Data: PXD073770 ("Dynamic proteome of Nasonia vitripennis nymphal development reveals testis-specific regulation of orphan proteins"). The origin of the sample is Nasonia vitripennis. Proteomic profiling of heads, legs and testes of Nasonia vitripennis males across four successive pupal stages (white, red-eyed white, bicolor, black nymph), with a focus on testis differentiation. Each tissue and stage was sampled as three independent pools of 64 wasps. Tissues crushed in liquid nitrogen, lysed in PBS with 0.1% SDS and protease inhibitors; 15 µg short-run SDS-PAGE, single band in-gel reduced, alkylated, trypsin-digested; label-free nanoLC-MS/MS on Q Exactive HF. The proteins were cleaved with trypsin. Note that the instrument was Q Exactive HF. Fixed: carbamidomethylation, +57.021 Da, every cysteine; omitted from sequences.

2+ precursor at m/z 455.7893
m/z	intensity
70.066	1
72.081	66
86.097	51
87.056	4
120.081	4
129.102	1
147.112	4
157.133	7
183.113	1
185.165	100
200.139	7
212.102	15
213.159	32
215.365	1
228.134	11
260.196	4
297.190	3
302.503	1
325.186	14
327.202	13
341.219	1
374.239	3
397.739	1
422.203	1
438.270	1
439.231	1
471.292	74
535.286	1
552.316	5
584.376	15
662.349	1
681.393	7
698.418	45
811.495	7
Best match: VLNLPNIK - secure, 99%
Modified residues: none
Theoretical neutral mass: 909.5648 Da
Bond coverage: 7 of 7
Source protein: glutathione transferase (100115470, A0A7M7TEH3)
Taxon: Nasonia vitripennis
Observed mass: 909.564 Da
Order not shown by the fragments: none
Annotated peaks: y1 at 147.112 | y2 at 260.196 | y3 at 374.239 | y4 at 471.292 | y5 at 584.376 | y6 at 698.418 | y7 at 811.495 | b2 at 213.159 | b3 at 327.202 | y1-H2O at 129.102 | y6-NH3 at 681.393 | y7-NH3++ at 397.739 | a2 at 185.165 | int. LN-CO at 200.139 | int. PN at 212.102 | int. LN at 228.134 | int. NLP at 325.186 | int. LNL at 341.219 | int. LNLP at 438.270 | int. NLPN at 439.231 | imm. P at 70.066 | imm. V at 72.081 | imm. L/I at 86.097 | imm. N at 87.056